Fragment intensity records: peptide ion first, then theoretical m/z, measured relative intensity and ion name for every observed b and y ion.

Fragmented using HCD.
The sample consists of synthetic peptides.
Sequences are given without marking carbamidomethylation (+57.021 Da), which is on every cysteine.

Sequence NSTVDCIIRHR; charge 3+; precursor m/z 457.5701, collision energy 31
175.119  29.0 (y1+)
202.082  11.0 (b2+)
291.185  3.0 (y4++)
312.178  8.0 (y2+)
347.727  4.0 (y5++)
427.743  61.0 (y6++)
485.256  99.0 (y7++)
534.790  100.0 (y8++)
585.314  85.0 (y9++)
628.830  42.0 (y10++)

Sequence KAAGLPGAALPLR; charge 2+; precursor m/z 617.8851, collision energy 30
175.119  6.0 (y1+)
200.139  5.0 (b2+)
271.176  5.0 (b3+)
328.198  3.0 (b4+)
385.256  4.0 (y3+)
397.748  7.0 (y8++)
441.282  40.0 (b5+)
498.340  1.0 (y4+)
538.335  1.0 (b6+)
569.377  2.0 (y5+)
640.414  1.0 (y6+)
697.436  5.0 (y7+)
794.488  100.0 (y8+)
850.515  2.0 (b10+)
907.572  4.0 (y9+)
964.594  8.0 (y10+)
1035.631  15.0 (y11+)
1106.668  10.0 (y12+)

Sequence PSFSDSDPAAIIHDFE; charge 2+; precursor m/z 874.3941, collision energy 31
148.060  5.0 (y1+)
185.092  59.0 (b2+)
295.129  5.0 (y2+)
332.160  23.0 (b3+)
410.156  2.0 (y3+)
419.193  18.0 (b4+)
506.759  3.0 (y9++)
534.219  43.0 (b5+)
547.215  100.0 (y4+)
621.251  9.0 (b6+)
660.299  49.0 (y5+)
669.820  10.0 (b13++)
727.333  32.0 (b14++)
736.278  85.0 (b7+)
773.383  19.0 (y6+)
782.352  3.0 (y14++)
800.868  7.0 (b15++)
844.420  14.0 (y7+)
904.368  10.0 (b9+)
915.457  5.0 (y8+)
975.405  20.0 (b10+)
1012.510  85.0 (y9+)
1088.490  17.0 (b11+)
1127.537  10.0 (y10+)
1201.573  14.0 (b12+)
1214.569  16.0 (y11+)
1329.596  13.0 (y12+)
1338.632  3.0 (b13+)
1416.628  19.0 (y13+)
1563.696  8.0 (y14+)
1650.728  8.0 (y15+)

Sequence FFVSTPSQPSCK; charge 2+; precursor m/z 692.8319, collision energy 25
147.113  2.0 (y1+)
295.144  90.0 (b2+)
307.143  2.0 (y2+)
394.175  2.0 (y3+)
394.213  24.0 (b3+)
402.189  4.0 (y7++)
452.713  4.0 (y8++)
481.245  6.0 (b4+)
491.228  33.0 (y4+)
545.763  6.0 (y10++)
582.292  5.0 (b5+)
619.287  3.0 (y5+)
706.319  3.0 (y6+)
803.372  100.0 (y7+)
894.436  2.0 (b8+)
904.419  22.0 (y8+)
991.451  68.0 (y9+)
1090.520  41.0 (y10+)
1237.588  1.0 (y11+)

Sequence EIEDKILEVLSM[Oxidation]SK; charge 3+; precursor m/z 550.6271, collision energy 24
147.113  1.0 (y1+)
234.145  3.0 (y2+)
243.134  14.0 (b2+)
291.152  22.0 (y5++)
340.686  17.0 (y6++)
364.695  2.0 (b6++)
381.180  6.0 (y3+)
405.207  5.0 (y7++)
461.749  6.0 (y8++)
468.212  85.0 (y4+)
485.758  2.0 (b8++)
581.296  100.0 (y5+)
639.852  16.0 (y11++)
680.365  52.0 (y6+)
704.374  65.0 (y12++)
728.383  14.0 (b6+)
760.916  1.0 (y13++)
809.407  35.0 (y7+)
841.467  2.0 (b7+)
922.491  7.0 (y8+)
970.509  10.0 (b8+)
1035.575  3.0 (y9+)
1069.578  3.0 (b9+)